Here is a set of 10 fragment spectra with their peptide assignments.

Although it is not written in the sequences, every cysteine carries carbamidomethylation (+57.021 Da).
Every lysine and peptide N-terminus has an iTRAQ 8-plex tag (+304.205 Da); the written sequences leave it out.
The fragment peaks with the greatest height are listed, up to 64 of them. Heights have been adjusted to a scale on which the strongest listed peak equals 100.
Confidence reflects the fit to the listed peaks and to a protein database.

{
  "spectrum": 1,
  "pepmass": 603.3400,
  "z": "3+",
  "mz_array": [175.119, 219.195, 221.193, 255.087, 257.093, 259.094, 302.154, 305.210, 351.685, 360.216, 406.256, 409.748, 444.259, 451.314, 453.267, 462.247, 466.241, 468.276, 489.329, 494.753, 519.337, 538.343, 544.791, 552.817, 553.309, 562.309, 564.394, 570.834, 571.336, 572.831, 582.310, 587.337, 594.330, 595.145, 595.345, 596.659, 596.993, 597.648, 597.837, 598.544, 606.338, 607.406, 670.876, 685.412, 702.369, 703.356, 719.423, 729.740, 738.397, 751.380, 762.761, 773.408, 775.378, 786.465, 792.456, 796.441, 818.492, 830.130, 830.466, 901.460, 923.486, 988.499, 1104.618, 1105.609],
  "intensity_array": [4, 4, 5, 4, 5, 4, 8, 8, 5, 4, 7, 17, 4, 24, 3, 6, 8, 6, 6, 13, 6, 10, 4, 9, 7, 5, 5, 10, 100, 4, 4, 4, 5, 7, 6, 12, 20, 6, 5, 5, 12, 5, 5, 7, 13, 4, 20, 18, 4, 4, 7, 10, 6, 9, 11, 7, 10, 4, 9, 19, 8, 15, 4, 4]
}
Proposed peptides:
1) YGGPIMVTFSK	90%
Mods: only the fixed ones; Observed mass: 1806.998 Da; Residues the ladder does not order: P4-I5
Explained peaks: 305.21 is cleaved tag, 451.31 is y1, 468.28 is b1, 538.34 is y2, 582.31 is b3, 670.88 is y10 2+, 685.41 is y3, 786.47 is y4, 792.46 is b5, 923.49 is b6, 1105.61 is b8-H2O

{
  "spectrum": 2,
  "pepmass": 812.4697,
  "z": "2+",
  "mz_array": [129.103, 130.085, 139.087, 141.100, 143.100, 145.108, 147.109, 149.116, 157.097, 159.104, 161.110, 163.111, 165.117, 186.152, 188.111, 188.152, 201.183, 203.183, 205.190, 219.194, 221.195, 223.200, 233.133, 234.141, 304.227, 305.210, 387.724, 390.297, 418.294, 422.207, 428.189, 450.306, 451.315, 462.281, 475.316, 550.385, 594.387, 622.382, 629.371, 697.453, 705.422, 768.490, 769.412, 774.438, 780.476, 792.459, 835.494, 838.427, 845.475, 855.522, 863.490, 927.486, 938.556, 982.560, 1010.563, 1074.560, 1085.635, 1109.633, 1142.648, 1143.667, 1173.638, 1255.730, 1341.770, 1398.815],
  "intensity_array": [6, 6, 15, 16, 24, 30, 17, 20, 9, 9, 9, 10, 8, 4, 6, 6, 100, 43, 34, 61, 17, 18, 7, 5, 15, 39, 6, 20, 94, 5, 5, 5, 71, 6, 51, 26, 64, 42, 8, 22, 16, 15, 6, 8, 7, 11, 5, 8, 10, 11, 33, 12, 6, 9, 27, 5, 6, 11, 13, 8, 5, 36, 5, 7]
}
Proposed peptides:
1) LGFM[Oxidation]SAFVK	99%
Mods: oxidation on M4; Observed mass: 1622.925 Da; Residues the ladder does not order: none
Explained peaks: 305.21 is cleaved tag, 390.30 is a1, 418.29 is b1, 451.32 is y1, 475.32 is b2, 550.39 is y2, 594.39 is a3, 622.38 is b3, 697.45 is y3, 705.42 is b4-CH4SO, 768.49 is y4, 769.41 is b4, 780.48 is precursor-CH4SO 2+, 855.52 is y5, 863.49 is b6-CH4SO, 927.49 is b6, 938.56 is y6-CH4SO, 1010.56 is b7-CH4SO, 1074.56 is b7, 1109.63 is b8-CH4SO, 1142.65 is y8-CH4SO, 1173.64 is b8

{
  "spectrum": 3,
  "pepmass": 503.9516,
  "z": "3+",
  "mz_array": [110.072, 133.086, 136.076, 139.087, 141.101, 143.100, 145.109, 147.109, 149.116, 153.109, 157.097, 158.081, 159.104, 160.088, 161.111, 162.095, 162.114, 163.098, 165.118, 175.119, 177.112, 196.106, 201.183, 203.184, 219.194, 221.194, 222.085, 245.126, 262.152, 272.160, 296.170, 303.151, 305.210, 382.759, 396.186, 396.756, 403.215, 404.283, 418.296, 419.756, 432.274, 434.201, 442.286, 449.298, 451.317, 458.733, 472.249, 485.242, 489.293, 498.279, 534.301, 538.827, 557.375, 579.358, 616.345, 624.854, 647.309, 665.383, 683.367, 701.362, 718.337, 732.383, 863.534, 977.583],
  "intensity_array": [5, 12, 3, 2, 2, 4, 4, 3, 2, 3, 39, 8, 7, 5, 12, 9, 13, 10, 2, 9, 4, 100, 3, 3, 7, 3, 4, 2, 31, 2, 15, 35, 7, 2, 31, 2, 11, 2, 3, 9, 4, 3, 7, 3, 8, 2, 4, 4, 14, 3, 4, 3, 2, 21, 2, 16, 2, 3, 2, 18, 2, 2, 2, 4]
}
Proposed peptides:
1) RLFAANVGDSR	98%
Mods: only the fixed ones; Observed mass: 1508.833 Da; Residues the ladder does not order: R1-A4, G8-D9
Explained peaks: 175.12 is y1, 245.13 is y2-NH3, 262.15 is y2, 305.21 is cleaved tag, 396.76 is b4 2+, 432.27 is b5 2+, 434.20 is y4, 489.29 is b6 2+, 498.28 is precursor-NH3 3+, 538.83 is b7 2+, 557.38 is b2-NH3, 616.35 is b9-NH3 2+, 624.85 is b9 2+, 647.31 is y6, 718.34 is y7, 863.53 is b5, 977.58 is b6

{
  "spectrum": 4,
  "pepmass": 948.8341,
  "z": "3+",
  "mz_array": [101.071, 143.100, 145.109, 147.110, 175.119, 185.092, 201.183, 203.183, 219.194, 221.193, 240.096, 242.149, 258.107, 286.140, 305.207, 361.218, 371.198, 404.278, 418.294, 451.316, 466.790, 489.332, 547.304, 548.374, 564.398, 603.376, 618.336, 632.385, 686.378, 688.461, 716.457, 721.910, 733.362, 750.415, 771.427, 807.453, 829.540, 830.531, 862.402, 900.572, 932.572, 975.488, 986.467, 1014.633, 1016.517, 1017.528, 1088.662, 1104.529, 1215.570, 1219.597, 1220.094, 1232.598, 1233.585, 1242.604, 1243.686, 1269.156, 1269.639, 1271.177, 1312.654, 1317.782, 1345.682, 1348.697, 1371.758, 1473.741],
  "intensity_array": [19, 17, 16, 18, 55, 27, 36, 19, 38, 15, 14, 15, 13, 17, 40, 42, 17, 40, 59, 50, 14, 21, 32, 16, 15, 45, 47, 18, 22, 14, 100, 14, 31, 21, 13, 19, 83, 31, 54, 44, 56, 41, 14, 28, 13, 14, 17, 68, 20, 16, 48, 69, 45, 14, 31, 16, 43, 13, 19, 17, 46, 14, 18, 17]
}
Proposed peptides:
1) IANILANNDQQLQEIEDAWSVR	99%
Mods: only the fixed ones; Observed mass: 2843.480 Da; Residues the ladder does not order: N8-D9, S20-V21
Explained peaks: 101.07 is immonium Q, 175.12 is y1, 240.10 is int QE-H2O, 242.15 is int QL, 258.11 is int QE, 361.22 is y3, 418.29 is b1, 489.33 is b2, 547.30 is y4, 603.38 is b3, 618.34 is y5, 688.46 is a4, 716.46 is b4, 733.36 is y6, 829.54 is b5, 862.40 is y7, 900.57 is b6, 975.49 is y8, 1014.63 is b7, 1104.53 is y9, 1215.57 is y10-NH3, 1232.60 is y10, 1243.69 is b9, 1345.68 is y11, 1371.76 is b10, 1473.74 is y12

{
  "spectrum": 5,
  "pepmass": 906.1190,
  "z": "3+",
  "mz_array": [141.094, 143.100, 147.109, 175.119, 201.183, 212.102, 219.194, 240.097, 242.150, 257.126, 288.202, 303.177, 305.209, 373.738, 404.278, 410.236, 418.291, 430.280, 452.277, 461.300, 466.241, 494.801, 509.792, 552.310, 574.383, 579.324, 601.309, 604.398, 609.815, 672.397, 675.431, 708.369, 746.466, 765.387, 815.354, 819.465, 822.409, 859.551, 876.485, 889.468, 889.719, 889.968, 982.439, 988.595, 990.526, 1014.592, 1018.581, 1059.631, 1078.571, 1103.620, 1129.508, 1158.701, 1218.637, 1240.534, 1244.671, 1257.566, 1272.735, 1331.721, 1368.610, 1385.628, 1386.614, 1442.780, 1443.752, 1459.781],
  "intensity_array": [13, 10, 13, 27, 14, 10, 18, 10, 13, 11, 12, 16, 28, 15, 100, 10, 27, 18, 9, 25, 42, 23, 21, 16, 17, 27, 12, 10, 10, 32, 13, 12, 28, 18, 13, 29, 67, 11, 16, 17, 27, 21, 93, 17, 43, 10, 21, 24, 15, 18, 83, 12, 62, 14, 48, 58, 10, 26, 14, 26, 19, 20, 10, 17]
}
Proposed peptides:
1) VGPNFGNLDLQQFCGGEIYQR	99%
Mods: only the fixed ones; Observed mass: 2715.335 Da; Residues the ladder does not order: P3-N4
Explained peaks: 175.12 is y1, 212.10 is int PN, 242.15 is int LQ, 257.13 is int QQ, 303.18 is y2, 404.28 is b1, 461.30 is b2, 466.24 is y3, 579.32 is y4, 672.40 is b4, 708.37 is y5, 765.39 is y6, 819.47 is b5, 822.41 is y7, 876.49 is b6, 982.44 is y8, 990.53 is b7, 1103.62 is b8, 1129.51 is y9, 1218.64 is b9, 1240.53 is y10-NH3, 1257.57 is y10, 1331.72 is b10, 1368.61 is y11-NH3, 1385.63 is y11, 1459.78 is b11

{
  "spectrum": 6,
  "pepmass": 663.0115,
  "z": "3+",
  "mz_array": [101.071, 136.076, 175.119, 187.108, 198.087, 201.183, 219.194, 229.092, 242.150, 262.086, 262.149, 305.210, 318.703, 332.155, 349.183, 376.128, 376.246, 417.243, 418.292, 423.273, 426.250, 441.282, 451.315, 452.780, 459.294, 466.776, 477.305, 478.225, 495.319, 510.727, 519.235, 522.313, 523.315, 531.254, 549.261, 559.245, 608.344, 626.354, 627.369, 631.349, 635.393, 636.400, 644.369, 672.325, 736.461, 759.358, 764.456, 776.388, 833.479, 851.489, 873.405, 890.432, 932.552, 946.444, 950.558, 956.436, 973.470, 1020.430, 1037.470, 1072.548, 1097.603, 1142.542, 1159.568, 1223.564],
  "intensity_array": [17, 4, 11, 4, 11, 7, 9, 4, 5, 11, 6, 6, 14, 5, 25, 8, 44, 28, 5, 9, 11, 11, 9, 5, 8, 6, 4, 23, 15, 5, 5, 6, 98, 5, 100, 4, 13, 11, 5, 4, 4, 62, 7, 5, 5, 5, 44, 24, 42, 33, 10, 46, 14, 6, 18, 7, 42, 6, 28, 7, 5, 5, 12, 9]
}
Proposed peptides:
1) AFLQSVM[Oxidation]NNIAESSR	99%
Mods: oxidation on M7; Observed mass: 1986.013 Da; Residues the ladder does not order: N9-I10
Explained peaks: 101.07 is immonium Q, 175.12 is y1, 187.11 is int SV, 229.09 is int NN, 242.15 is int LQ, 262.09 is int M[Oxidation]N, 262.15 is y2, 305.21 is cleaved tag, 332.16 is y3-NH3, 349.18 is y3, 376.13 is int M[Oxidation]NN, 376.25 is b1, 478.23 is y4, 495.32 is a2, 510.73 is y9-NH3 2+, 519.24 is y9 2+, 523.32 is b2, 531.25 is y5-H2O, 549.26 is y5, 636.40 is b3, 736.46 is a4, 759.36 is y7-NH3, 764.46 is b4, 776.39 is y7, 833.48 is b5-H2O, 851.49 is b5, 873.41 is y8-NH3, 890.43 is y8, 932.55 is b6-H2O, 950.56 is b6, 973.47 is y9-CH4SO, 1020.43 is y9-NH3, 1037.47 is y9, 1097.60 is b7, 1159.57 is y11-CH4SO, 1223.56 is y11

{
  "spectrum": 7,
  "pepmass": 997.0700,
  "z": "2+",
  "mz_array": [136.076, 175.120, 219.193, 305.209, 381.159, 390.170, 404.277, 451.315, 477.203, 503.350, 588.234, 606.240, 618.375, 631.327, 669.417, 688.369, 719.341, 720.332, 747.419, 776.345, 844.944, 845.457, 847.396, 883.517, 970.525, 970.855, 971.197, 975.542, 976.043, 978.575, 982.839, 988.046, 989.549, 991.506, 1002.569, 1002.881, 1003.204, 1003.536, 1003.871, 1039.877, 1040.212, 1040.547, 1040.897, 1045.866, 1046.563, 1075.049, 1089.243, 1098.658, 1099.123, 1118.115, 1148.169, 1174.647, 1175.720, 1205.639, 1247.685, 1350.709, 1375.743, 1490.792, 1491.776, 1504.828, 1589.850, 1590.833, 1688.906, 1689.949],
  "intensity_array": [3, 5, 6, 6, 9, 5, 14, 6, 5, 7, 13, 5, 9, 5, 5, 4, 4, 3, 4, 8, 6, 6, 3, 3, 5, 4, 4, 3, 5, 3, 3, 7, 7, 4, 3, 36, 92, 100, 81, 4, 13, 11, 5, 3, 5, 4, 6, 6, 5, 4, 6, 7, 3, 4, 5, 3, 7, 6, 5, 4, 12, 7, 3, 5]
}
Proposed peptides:
1) VVDEATAALFLAALER	90%
Mods: only the fixed ones; Observed mass: 1992.125 Da; Residues the ladder does not order: A5-L9, F10-L14
Explained peaks: 175.12 is y1, 404.28 is b1, 503.35 is b2, 618.38 is b3, 688.37 is y13 2+, 747.42 is b4, 988.05 is precursor-H2O 2+, 1174.65 is b9, 1375.74 is y13, 1490.79 is y14, 1589.85 is y15, 1689.95 is b14

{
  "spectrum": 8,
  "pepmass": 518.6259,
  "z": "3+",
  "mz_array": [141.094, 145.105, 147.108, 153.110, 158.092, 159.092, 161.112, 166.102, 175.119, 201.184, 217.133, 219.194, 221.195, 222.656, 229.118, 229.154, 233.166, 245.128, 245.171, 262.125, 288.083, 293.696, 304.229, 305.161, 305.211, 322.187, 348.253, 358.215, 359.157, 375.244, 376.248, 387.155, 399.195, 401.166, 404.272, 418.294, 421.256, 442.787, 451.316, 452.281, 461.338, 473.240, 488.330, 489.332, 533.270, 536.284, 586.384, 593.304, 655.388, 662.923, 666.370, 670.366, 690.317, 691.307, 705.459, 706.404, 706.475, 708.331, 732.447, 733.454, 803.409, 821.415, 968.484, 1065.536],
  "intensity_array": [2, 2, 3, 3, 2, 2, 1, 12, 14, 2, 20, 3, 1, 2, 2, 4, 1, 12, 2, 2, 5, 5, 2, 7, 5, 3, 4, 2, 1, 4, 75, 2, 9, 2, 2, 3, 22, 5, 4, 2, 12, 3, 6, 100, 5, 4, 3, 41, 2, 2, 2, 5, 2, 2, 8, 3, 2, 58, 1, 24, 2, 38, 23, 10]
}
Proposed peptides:
1) ALPFLDGDVFR	99%
Mods: only the fixed ones; Observed mass: 1552.856 Da; Residues the ladder does not order: none
Explained peaks: 158.09 is y1-NH3, 175.12 is y1, 217.13 is int PF-CO, 229.12 is int LD, 245.13 is int PF, 288.08 is int DGD, 305.16 is y2-NH3, 305.21 is cleaved tag, 322.19 is y2, 348.25 is a1, 358.22 is int LPF, 376.25 is b1, 401.17 is int LDGD, 421.26 is y3, 461.34 is a2, 473.24 is int PFLD, 489.33 is b2, 533.27 is y9 2+, 536.28 is y4, 586.38 is b3, 593.30 is y5, 690.32 is y6-H2O, 691.31 is y6-NH3, 705.46 is a4, 708.33 is y6, 733.45 is b4, 803.41 is y7-H2O, 821.42 is y7, 968.48 is y8, 1065.54 is y9

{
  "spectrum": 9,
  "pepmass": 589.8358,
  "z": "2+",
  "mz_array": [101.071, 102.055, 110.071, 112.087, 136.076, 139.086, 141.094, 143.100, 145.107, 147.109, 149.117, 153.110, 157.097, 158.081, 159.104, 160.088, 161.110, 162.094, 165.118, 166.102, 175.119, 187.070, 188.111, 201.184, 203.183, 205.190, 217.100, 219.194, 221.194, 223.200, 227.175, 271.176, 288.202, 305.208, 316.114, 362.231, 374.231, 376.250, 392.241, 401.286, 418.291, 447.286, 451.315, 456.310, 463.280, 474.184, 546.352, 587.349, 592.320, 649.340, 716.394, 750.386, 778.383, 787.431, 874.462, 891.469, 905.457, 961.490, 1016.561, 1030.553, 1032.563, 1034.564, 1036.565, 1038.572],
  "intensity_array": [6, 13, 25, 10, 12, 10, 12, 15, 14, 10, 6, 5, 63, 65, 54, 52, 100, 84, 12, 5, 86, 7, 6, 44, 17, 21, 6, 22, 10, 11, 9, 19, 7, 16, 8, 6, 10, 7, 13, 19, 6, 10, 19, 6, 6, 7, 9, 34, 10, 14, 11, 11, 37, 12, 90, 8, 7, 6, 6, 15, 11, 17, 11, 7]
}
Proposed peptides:
1) SAEGEILR	99%
Mods: only the fixed ones; Observed mass: 1177.657 Da; Residues the ladder does not order: none
Explained peaks: 102.06 is immonium E, 112.09 is immonium R-NH3, 175.12 is y1, 271.18 is y2-NH3, 288.20 is y2, 316.11 is int EGE, 392.24 is b1, 401.29 is y3, 463.28 is b2, 587.35 is y5, 592.32 is b3, 649.34 is b4, 716.39 is y6, 750.39 is a5, 778.38 is b5, 787.43 is y7, 891.47 is b6

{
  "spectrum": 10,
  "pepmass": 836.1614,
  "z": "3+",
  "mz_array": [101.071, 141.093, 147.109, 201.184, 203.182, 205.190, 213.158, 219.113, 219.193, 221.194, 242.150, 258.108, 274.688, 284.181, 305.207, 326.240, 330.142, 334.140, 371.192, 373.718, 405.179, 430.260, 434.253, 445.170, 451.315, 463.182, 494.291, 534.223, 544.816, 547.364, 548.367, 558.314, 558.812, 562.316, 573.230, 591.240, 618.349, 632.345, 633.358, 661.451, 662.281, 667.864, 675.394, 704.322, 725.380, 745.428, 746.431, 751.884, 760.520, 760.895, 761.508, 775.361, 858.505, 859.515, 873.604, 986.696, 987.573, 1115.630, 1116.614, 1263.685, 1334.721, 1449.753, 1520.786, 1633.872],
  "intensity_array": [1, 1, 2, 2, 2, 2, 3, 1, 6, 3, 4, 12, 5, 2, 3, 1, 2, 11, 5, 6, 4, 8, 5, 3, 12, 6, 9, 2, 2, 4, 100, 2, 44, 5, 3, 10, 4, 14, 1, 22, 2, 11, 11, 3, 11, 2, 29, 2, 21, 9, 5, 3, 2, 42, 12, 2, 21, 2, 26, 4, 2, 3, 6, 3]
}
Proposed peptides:
1) EQLAIQEFADALLVIPK	99%
Mods: only the fixed ones; Observed mass: 2505.462 Da; Residues the ladder does not order: none
Explained peaks: 101.07 is immonium Q, 213.16 is int LV, 219.11 is int FA, 242.15 is int QL, 258.11 is int QE, 274.69 is y2 2+, 326.24 is int LLV, 334.14 is int FAD, 371.19 is int IQE, 434.25 is b1, 451.32 is y1, 463.18 is int EFAD, 548.37 is y2, 562.32 is b2, 661.45 is y3, 675.39 is b3, 746.43 is b4, 760.52 is y4, 859.52 is b5, 873.60 is y5, 986.70 is y6, 987.57 is b6, 1116.61 is b7, 1263.69 is b8, 1334.72 is b9, 1449.75 is b10, 1520.79 is b11, 1633.87 is b12

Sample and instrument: Organism(s): Phaeodactylum tricornutum. The proteins were cleaved with trypsin. Recorded on LTQ Orbitrap Velos.